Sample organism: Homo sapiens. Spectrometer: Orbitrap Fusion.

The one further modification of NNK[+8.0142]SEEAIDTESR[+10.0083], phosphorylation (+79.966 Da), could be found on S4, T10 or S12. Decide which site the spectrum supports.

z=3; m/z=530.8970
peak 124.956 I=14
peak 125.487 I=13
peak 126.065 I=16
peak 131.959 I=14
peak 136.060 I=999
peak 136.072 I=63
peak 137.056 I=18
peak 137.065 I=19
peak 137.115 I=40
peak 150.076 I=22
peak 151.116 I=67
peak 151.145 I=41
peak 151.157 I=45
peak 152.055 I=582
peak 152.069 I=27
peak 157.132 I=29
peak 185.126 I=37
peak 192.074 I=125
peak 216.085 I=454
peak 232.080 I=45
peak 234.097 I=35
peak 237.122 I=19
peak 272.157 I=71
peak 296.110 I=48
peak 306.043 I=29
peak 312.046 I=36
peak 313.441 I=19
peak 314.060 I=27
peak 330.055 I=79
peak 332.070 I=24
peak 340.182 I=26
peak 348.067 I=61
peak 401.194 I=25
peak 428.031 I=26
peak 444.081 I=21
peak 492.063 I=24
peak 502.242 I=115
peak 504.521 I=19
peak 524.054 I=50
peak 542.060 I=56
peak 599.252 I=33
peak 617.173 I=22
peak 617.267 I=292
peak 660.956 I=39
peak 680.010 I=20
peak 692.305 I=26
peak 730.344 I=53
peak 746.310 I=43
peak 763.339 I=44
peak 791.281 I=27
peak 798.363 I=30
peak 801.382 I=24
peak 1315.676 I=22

The location is S4: NNK[+8.0142]S[+79.9663]EEAIDTESR[+10.0083]. Fits S4, not T10: y4 at 502.242, y5 at 617.267 and y6 at 730.344. The evidence from y2 at 272.157, y4 at 502.242 and y5 at 617.267 fits S4 and not S12.

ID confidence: very high, 99%
Ions assigned: {"y1": 185.13, "y2": 272.16, "y3": 401.19, "y4": 502.24, "y5-H2O": 599.25, "y5": 617.27, "b6-H3PO4": 692.31, "y6": 730.34, "b7-H3PO4": 763.34, "y7": 801.38}